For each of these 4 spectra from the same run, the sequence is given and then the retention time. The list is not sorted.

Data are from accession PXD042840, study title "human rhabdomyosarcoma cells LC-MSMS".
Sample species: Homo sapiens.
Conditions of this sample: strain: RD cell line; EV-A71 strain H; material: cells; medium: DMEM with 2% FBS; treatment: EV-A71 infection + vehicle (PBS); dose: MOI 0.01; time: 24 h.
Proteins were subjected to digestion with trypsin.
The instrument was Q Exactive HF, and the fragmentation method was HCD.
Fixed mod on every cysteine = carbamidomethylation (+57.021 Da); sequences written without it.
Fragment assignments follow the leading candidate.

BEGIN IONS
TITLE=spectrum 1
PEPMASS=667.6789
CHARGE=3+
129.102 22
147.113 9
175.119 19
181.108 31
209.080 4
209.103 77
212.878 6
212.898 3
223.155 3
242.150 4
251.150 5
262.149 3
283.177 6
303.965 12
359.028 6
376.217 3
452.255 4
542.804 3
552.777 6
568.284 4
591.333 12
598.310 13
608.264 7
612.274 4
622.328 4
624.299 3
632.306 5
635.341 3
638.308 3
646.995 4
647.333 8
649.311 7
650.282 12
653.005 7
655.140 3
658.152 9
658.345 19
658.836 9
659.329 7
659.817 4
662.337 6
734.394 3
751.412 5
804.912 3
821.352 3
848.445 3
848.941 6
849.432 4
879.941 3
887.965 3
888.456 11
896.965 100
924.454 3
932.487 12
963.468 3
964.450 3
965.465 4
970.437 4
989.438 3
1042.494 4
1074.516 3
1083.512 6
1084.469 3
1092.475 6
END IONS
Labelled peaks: 175.119 (y1), 751.412 (y6), 376.217 (y6^2), 542.804 (y9^2), 591.333 (y10^2), 804.912 (y14^2), 848.445 (y15^2), 896.965 (y16^2), 598.310 (y16^3), 932.487 (y17^2), 209.103 (b2), 849.432 (b16^2), 734.394 (y6-NH3), 887.965 (y16-H2O^2), 888.456 (y16-NH3^2), 181.108 (a2), 612.274 (internal-PSGNQQ), 848.941 (y15^2 isotope)
Rank 1: HAPSGNQQPPVHPPRPER, probability 0.99
Elution time: 15.9 minutes

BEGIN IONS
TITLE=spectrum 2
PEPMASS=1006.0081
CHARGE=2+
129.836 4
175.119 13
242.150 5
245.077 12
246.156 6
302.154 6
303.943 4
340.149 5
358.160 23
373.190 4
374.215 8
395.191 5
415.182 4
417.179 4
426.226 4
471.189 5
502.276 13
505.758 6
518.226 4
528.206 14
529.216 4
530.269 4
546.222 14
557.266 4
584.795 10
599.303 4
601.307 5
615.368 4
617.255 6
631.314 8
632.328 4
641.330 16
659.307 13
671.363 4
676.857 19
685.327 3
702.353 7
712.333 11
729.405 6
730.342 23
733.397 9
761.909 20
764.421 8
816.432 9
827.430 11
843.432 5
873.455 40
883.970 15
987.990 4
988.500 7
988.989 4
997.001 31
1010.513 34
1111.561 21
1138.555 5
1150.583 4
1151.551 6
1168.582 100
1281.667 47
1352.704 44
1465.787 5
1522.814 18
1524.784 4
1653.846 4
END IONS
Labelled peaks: 175.119 (y1), 246.156 (y2), 374.215 (y3), 502.276 (y4), 729.405 (y6), 816.432 (y7), 873.455 (y8), 1010.513 (y9), 505.758 (y9^2), 1111.561 (y10), 1168.582 (y11), 584.795 (y11^2), 1281.667 (y12), 641.330 (y12^2), 1352.704 (y13), 676.857 (y13^2), 1465.787 (y14), 733.397 (y14^2), 1522.814 (y15), 761.909 (y15^2), 1653.846 (y16), 827.430 (y16^2), 883.970 (y17^2), 245.077 (b2), 358.160 (b3), 546.222 (b5), 659.307 (b6), 730.342 (b7), 843.432 (b8), 1138.555 (b11), 1150.583 (y11-H2O), 1151.551 (y11-NH3), 632.328 (y12-H2O^2), 340.149 (b3-H2O), 471.189 (b4-H2O), 712.333 (b7-H2O), 518.226 (a5), 631.314 (a6), 702.353 (a7), 997.001 (p-H2O^2), 242.150 (internal-IQ), 302.154 (internal-LMG), 373.190 (internal-MGLA), 417.179 (internal-DLMG)
Rank 1: EDLMGLAIGTHGSNIQQAR, probability 0.99
Elution time: 47.2 minutes

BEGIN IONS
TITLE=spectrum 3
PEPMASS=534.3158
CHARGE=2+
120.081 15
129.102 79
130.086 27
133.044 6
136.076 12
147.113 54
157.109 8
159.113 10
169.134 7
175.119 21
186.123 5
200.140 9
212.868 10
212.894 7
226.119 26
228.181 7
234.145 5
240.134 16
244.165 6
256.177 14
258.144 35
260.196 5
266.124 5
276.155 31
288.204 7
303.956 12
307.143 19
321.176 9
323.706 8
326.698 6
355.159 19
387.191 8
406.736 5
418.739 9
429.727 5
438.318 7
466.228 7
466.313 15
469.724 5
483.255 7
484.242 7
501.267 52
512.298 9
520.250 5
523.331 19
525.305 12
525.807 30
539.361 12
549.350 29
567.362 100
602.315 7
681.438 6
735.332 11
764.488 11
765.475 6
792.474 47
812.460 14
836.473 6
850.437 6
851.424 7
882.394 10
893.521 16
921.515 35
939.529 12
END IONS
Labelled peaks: 147.113 (y1), 276.155 (y2), 501.267 (y4), 602.315 (y5), 256.177 (b2), 466.313 (b4), 567.362 (b5), 792.474 (b7), 921.515 (b8), 129.102 (y1-H2O), 130.086 (y1-NH3), 258.144 (y2-H2O), 387.191 (y3-NH3), 483.255 (y4-H2O), 484.242 (y4-NH3), 549.350 (b5-H2O), 323.706 (b6-H2O^2), 228.181 (a2), 438.318 (a4), 893.521 (a8), 525.305 (p-H2O^2), 226.119 (internal-PQ), 355.159 (internal-PQE)
Rank 1: RVPLTPQEK, probability 0.99
Elution time: 17.8 minutes

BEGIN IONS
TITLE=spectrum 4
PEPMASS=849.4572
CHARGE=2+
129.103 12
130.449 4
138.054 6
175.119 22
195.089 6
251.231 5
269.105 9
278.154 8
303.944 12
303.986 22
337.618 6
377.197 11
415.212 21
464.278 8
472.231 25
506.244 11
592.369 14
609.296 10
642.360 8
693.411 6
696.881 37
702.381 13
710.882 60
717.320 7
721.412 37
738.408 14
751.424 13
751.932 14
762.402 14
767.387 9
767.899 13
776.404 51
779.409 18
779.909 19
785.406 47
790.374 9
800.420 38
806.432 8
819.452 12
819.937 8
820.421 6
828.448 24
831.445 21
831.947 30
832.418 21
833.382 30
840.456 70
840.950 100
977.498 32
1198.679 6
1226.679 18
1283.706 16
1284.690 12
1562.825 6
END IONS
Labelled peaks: 278.154 (y2), 415.212 (y3), 472.231 (y4), 609.296 (y5), 977.498 (y9), 464.278 (b4), 592.369 (b5), 721.412 (b6), 1226.679 (b11), 1283.706 (b12), 642.360 (b12^2), 710.882 (b13^2), 776.404 (b14^2), 129.103 (y1-H2O), 762.402 (y14-H2O^2), 767.899 (b14-NH3^2), 1198.679 (a11), 840.456 (p-H2O^2), 840.950 (p-NH3^2), 195.089 (internal-GH), 269.105 (internal-HM)
Rank 1: RGHIKEPLGTHGHMK, probability 0.99
Elution time: 12.1 minutes